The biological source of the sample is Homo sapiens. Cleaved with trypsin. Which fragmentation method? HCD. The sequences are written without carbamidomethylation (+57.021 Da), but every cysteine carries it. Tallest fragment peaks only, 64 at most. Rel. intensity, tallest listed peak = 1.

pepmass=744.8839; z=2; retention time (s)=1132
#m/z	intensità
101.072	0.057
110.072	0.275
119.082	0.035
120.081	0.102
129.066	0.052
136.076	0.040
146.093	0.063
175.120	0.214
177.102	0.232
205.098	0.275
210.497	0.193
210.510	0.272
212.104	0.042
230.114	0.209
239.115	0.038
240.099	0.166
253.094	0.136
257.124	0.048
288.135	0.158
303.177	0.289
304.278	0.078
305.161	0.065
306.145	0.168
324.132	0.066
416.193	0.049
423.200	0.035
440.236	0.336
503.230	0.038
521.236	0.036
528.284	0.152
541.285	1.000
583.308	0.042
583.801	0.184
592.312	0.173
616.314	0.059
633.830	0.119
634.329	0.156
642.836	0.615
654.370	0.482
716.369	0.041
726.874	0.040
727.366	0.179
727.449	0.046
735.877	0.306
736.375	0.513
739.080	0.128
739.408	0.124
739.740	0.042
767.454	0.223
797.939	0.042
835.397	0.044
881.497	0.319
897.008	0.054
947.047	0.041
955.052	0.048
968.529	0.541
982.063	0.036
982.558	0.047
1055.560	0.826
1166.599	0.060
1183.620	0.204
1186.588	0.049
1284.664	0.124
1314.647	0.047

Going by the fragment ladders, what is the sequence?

Taking the precursor at m/z 744.8839 with its charge of 2+, we get a neutral mass of 1487.753 Da.

y ions read from the C-terminal end; the starting point is water plus a proton (19.018):
y1 175.120: +156.102 = R
y2 303.177: +128.057 = Q
y3 440.236: +137.059 = H
y4 541.285: +101.049 = T
y5 654.370: +113.085 = L/I
y6 767.454: +113.084 = L/I
y7 881.497: +114.043 = N
y8 968.529: +87.032 = S
y9 1055.560: +87.031 = S
y10 1183.620: +128.060 = Q
y11 1284.664: +101.044 = T
From the last y ion up to MH+: 204.10 = maybe F + G; order not shown

b ladder, starting at 1.007 for a proton, read from the N-terminus:
b2 205.098: +204.091 = maybe F + G; order not shown
b3 306.145: +101.047 = T
b5 521.236: +215.091 = maybe N + T, or Q + S; order not shown
b(n) 835.397: +314.161 = maybe K + W; order not shown
b(n) 1186.588: +351.191 = an unassigned stretch
b(n) 1314.647: +128.059 = Q
Last b ion to MH+ minus water: 156.10 = R

Together the steps give [204.091 Da]TQSSNLLTHQR, with each open stretch written as its mass. L = Leu or Ile.

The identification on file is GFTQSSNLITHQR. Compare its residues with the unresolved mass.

GF weighs 204.090, for the gap of 204.091.
Its calculated mass is 1487.748 Da, and the precursor gives 1487.753.

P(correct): 0.99
Interpreted peaks: imm Q = 101.072, imm H = 110.072, imm F = 120.081, y1 = 175.120, a2 = 177.102, b2 = 205.098, internal TQ-H2O = 212.104, internal TQ = 230.114, internal TH = 239.115, b3-H2O = 288.135, y2 = 303.177, b3 = 306.145, b4-H2O = 416.193, y3 = 440.236, b5-H2O = 503.230, b5 = 521.236, y9 2+ = 528.284, y4 = 541.285, y10-H2O 2+ = 583.308, y10-NH3 2+ = 583.801, y10 2+ = 592.312, y11-H2O 2+ = 633.830, y11-NH3 2+ = 634.329, y11 2+ = 642.836, y5 = 654.370, y12 2+ = 716.369, prec-H2O 2+ = 735.877, prec-NH3 2+ = 736.375, y6 = 767.454, b8 = 835.397, y7 = 881.497, y8 = 968.529, y9 = 1055.560, y10-NH3 = 1166.599, y10 = 1183.620, b11 = 1186.588, y11 = 1284.664, b12 = 1314.647